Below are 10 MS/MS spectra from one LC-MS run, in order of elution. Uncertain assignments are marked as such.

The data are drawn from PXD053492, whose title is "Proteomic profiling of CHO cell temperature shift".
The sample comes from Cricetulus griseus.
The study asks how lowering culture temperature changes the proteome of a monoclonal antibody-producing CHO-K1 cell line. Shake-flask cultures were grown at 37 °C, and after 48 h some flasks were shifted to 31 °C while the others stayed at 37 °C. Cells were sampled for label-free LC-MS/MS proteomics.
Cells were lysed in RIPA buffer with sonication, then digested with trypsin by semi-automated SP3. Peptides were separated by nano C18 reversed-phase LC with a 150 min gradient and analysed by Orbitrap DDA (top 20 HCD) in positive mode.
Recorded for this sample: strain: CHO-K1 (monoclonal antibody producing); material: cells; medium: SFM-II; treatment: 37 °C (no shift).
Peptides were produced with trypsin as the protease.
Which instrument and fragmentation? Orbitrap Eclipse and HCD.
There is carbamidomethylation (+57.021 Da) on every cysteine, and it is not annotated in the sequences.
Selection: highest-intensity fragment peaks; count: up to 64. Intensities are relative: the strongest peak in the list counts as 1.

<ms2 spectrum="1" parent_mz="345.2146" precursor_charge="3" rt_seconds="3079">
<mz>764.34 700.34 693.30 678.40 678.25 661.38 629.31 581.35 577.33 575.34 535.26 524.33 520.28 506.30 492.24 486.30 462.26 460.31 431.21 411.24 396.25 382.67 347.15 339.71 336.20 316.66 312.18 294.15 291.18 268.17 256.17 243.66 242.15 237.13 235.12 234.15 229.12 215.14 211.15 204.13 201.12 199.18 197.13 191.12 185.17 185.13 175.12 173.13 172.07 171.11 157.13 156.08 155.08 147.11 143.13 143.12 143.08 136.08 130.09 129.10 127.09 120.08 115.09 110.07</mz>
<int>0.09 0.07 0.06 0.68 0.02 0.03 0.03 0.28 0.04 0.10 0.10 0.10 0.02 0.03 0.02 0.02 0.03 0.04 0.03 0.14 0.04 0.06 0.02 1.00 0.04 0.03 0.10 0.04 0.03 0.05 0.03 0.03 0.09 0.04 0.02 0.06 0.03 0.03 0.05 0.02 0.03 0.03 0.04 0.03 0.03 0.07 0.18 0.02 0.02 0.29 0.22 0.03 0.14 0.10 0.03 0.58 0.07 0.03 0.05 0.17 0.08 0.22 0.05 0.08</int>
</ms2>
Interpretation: no confident match

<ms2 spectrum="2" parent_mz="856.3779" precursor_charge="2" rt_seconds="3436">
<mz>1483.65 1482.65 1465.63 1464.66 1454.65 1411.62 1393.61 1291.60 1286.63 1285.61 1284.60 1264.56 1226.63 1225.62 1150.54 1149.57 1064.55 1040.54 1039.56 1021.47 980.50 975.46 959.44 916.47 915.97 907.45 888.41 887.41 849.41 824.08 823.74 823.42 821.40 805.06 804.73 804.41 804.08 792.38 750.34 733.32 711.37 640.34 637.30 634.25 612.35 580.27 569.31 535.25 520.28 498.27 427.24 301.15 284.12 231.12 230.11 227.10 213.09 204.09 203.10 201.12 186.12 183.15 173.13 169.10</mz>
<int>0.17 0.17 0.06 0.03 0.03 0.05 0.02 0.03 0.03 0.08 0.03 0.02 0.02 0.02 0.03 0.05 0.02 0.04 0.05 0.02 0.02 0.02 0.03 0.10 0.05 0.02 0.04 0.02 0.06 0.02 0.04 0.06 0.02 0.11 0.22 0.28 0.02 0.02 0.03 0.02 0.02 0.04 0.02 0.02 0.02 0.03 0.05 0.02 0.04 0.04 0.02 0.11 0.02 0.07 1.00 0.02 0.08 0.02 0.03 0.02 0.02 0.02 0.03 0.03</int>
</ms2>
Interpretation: YGKDATNVGDEGGFAPN
Chance of being right: 90%
Assignments: 169.10 internal AP; 186.12 internal GK; 213.09 y2-NH3; 230.11 y2; 284.12 y3-NH3; 301.15 y3; 535.25 b5; 733.32 b7-NH3; 750.34 b7; 849.41 b8; 888.41 b9-H2O; 1021.47 b10; 1393.61 b14-H2O; 1411.62 b14; 1454.65 a15; 1464.66 b15-H2O; 1465.63 b15-NH3; 1482.65 b15; 1483.65 b15 iso1

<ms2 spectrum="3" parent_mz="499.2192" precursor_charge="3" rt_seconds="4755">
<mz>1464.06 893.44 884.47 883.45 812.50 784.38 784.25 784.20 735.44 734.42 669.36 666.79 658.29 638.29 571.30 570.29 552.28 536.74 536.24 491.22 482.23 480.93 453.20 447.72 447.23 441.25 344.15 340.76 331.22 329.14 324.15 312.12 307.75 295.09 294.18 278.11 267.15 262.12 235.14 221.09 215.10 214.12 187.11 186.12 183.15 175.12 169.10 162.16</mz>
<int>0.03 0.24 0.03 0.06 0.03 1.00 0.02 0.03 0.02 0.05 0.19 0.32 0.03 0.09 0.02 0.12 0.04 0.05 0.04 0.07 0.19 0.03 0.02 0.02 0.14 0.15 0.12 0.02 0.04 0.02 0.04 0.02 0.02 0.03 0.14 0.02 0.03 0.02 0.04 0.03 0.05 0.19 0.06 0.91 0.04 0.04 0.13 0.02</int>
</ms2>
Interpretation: YGGFTMMFDDRR
Chance of being right: 85%
Assignments: 175.12 y1; 221.09 b2; 278.11 b3; 331.22 y2; 536.24 y8++; 536.74 y8++ iso1; 638.29 y10++; 658.29 y11-NH3++; 666.79 y11++

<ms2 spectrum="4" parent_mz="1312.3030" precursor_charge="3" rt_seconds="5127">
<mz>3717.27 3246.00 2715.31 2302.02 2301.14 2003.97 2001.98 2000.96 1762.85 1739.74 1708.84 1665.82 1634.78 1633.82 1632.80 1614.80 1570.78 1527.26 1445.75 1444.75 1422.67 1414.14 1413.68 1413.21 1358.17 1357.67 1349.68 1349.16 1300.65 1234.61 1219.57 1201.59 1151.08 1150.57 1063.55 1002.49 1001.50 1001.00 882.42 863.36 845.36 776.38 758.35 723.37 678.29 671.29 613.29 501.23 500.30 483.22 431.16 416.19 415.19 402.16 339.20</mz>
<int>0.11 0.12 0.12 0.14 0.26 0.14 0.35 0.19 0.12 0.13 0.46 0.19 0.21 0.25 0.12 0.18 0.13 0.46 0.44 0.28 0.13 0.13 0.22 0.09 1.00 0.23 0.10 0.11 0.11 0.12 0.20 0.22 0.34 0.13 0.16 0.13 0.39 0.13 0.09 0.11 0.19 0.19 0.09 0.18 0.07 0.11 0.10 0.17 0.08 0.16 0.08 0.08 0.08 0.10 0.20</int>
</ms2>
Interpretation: SGSTSVSTSSPLQPSETPTTPAAESTPN(deam)GLSTVSHEYLK via the M+1 peak
Chance of being right: 90%
Assignments: 339.20 internal PLQ; 402.16 b5-H2O; 415.19 internal PSET; 501.23 b6-H2O; 723.37 y13++; 776.38 y6; 863.36 b10-H2O; 1001.50 y19++; 1063.55 y9; 1151.08 y22++; 1201.59 y23++; 1219.57 b13; 1349.16 y26-H2O++; 1358.17 y26++; 1413.68 y27-NH3++; 1445.75 y13; 1527.26 y29++; 1570.78 y30++; 1633.82 y15; 1762.85 y16; 2001.98 y19; 2301.14 y22; 2715.31 y26

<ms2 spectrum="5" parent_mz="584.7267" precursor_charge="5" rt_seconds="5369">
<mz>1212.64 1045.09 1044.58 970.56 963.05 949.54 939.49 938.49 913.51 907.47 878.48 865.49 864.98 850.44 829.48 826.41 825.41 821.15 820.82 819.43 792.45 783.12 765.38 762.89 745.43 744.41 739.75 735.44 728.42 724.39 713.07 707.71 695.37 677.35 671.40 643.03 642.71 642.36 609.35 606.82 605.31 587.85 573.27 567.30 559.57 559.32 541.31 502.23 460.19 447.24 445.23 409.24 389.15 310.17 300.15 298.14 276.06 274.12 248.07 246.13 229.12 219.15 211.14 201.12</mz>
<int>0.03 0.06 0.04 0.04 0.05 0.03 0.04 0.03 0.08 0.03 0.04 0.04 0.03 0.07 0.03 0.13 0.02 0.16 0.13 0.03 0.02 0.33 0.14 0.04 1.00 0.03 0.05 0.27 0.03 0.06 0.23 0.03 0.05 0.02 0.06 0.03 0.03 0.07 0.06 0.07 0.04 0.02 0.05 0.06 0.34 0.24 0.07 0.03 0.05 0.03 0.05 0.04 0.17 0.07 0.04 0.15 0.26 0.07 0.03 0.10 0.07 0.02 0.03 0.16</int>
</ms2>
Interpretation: ALDCILPPTRPTDKPLRLPLQDVYK
Chance of being right: 90%
Assignments: 201.12 internal LD-CO; 211.14 internal LP; 229.12 internal LD; 246.13 internal CI-CO; 248.07 internal DC-CO; 274.12 internal CI; 276.06 internal DC; 300.15 b3; 310.17 y2; 389.15 internal LDC; 409.24 y3; 460.19 b4; 502.23 internal LDCI; 573.27 b5; 671.40 y11++; 713.07 y18+++; 735.44 y12++; 745.43 y19+++; 783.12 y20+++

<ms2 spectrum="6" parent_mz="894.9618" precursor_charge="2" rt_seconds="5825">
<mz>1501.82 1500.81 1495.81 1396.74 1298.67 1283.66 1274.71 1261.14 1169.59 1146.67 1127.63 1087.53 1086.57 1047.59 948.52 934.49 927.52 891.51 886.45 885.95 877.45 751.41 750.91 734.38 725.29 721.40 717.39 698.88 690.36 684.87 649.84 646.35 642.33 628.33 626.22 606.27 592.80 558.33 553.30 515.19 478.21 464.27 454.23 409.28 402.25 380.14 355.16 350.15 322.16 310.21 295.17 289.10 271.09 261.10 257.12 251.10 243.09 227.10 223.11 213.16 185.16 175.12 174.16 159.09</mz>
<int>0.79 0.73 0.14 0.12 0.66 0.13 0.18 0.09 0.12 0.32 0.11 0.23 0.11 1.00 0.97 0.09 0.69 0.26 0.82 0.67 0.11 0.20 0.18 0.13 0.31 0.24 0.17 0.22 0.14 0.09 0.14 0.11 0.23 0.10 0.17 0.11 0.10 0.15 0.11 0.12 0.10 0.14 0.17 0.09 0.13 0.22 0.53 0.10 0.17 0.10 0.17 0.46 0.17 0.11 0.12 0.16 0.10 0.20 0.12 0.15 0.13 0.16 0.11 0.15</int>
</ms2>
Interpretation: QCPEQVVGGIYGVLNR
Chance of being right: 90%
Assignments: 175.12 y1; 185.16 internal VL-CO; 213.16 internal VL; 227.10 internal PE; 261.10 a2; 271.09 b2-H2O; 289.10 b2; 355.16 internal PEQ; 402.25 y3; 454.23 internal PEQV; 515.19 b4; 553.30 internal PEQVV; 558.33 y5; 626.22 b5-NH3; 721.40 y6; 725.29 b6-NH3; 750.91 y14++; 751.41 y14++ iso1; 885.95 prec-H2O++; 886.45 prec-NH3++; 891.51 y8; 948.52 y9; 1047.59 y10; 1146.67 y11; 1274.71 y12; 1500.81 y14; 1501.82 y14 iso1

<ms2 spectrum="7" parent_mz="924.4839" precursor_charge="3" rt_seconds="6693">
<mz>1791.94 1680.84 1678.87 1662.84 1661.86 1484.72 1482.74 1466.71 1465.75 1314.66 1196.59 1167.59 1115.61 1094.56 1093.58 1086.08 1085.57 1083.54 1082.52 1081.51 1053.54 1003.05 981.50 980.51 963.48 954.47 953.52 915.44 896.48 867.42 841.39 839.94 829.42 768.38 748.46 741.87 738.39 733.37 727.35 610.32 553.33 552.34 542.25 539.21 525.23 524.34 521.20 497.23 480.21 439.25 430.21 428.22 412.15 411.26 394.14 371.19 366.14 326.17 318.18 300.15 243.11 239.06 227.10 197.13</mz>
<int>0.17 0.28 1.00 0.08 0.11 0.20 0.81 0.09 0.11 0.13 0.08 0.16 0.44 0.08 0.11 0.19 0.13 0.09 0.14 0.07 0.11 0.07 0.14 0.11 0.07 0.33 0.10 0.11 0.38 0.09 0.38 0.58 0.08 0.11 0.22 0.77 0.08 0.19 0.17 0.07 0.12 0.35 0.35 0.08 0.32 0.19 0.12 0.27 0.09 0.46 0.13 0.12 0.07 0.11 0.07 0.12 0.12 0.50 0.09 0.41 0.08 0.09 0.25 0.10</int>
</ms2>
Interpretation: ADLAGNPEVILPVPAFNVINGGSHAGNK
Chance of being right: 99%
Assignments: 197.13 internal PV; 227.10 internal PE; 243.11 internal AGN; 300.15 b3; 318.18 y3; 326.17 internal PEV; 371.19 b4; 428.22 b5; 430.21 internal PAFN; 439.25 internal PEVI; 525.23 b6-NH3; 542.25 b6; 552.34 internal PEVIL; 727.35 y8; 733.37 y15-NH3++; 741.87 y15++; 839.94 y17++; 841.39 y9; 867.42 b9; 896.48 y18++; 954.47 y10; 963.48 b10-NH3; 980.51 b10; 1053.54 y11; 1093.58 b11; 1115.61 y22++; 1167.59 y12; 1314.66 y13; 1465.75 y15-NH3; 1482.74 y15; 1661.86 y17-NH3; 1678.87 y17; 1791.94 y18

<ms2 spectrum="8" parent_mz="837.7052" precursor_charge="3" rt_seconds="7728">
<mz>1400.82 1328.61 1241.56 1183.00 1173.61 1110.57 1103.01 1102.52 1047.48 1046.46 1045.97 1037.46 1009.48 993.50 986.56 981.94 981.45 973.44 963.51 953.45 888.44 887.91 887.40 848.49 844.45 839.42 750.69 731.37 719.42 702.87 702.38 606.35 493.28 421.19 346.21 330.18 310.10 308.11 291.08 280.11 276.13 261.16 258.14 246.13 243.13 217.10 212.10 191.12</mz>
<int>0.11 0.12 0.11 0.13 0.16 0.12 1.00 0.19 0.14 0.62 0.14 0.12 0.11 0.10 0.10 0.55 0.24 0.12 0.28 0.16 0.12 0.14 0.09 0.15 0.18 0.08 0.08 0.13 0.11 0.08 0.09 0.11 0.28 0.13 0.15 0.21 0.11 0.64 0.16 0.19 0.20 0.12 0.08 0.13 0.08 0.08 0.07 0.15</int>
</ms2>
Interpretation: FCLEGMEESGSEGLDELIFAQK with a sodium ion in place of a proton (+21.982 Da); the site is not settled
Chance of being right: 40%
Assignments: 258.14 y2-NH3; 280.11 a2; 308.11 b2; 346.21 y3; 421.19 b3; 493.28 y4; 606.35 y5; 848.49 y7; 887.40 y16++; 887.91 y16++ iso1; 963.51 y8; 981.45 y18++; 1037.46 y19-NH3++; 1045.97 y19++; 1102.52 y20++

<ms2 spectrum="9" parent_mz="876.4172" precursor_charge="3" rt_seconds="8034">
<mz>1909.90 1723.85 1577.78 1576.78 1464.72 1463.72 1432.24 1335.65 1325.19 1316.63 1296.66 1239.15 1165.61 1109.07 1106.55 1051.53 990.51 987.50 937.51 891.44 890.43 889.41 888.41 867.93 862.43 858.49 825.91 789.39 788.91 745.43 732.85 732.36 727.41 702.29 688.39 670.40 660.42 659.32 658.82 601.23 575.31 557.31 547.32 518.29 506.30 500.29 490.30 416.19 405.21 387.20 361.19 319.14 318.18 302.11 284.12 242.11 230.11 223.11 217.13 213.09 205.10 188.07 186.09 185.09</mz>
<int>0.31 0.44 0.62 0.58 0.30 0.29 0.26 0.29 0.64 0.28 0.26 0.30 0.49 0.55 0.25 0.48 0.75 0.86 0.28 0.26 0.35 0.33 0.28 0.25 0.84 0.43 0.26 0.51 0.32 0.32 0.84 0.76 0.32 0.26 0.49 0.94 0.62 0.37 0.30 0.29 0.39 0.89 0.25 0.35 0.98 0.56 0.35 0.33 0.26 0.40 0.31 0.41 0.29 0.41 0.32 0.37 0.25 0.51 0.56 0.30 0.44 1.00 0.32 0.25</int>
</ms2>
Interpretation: SGPFGQLFRPDNFIFGQTGAGNNW
Chance of being right: 90%
Assignments: 186.09 internal GAG; 205.10 y1; 230.11 internal TGA; 242.11 b3; 302.11 y2-NH3; 318.18 internal IFG; 319.14 y2; 601.23 y6-NH3; 658.82 b12++; 659.32 b12++ iso1; 702.29 y7-NH3; 732.36 b13++; 732.85 b13++ iso1; 788.91 b14++; 862.43 b15++; 888.41 y16-H2O++; 990.51 b9; 1316.63 b12; 1463.72 b13; 1464.72 b13 iso1; 1576.78 b14; 1577.78 b14 iso1; 1723.85 b15

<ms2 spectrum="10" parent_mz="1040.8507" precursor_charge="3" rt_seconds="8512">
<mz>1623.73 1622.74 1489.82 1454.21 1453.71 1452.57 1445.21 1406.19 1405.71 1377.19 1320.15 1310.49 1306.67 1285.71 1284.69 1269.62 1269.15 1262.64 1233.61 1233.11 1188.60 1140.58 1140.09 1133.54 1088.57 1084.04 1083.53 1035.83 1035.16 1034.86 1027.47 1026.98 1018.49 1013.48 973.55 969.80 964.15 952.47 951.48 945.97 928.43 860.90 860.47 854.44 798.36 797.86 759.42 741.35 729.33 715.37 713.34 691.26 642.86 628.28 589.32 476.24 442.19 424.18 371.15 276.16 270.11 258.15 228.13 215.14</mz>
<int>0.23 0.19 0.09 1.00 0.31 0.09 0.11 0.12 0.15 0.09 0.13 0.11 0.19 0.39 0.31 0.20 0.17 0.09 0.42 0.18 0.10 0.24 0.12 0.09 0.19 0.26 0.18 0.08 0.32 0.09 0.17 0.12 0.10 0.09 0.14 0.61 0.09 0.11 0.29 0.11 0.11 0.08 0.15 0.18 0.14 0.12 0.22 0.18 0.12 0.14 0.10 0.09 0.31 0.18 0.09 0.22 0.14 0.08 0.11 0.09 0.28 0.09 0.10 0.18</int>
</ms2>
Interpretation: TIPGDTAWLLYDTYGFPVDLTGLIAEEK with a sodium ion in place of a proton (+21.982 Da) (unlocalised)
Chance of being right: 40%
Assignments: 215.14 b2; 258.15 y2-H2O; 270.11 internal PGD; 276.16 y2; 371.15 internal PGDT; 442.19 internal PGDTA; 476.24 y4; 589.32 y5; 642.86 y12++; 759.42 y7; 860.47 y8; 973.55 y9; 1018.49 y18-NH3++; 1026.98 y18++; 1027.47 y18++ iso1; 1034.86 prec-H2O+++; 1035.16 prec-NH3+++; 1083.53 y19++; 1084.04 y19++ iso1; 1088.57 y10; 1140.09 y20++; 1233.11 y21++; 1233.61 y21++ iso1; 1284.69 y12; 1285.71 y12 iso1; 1445.21 y26-NH3++; 1453.71 y26++; 1454.21 y26++ iso1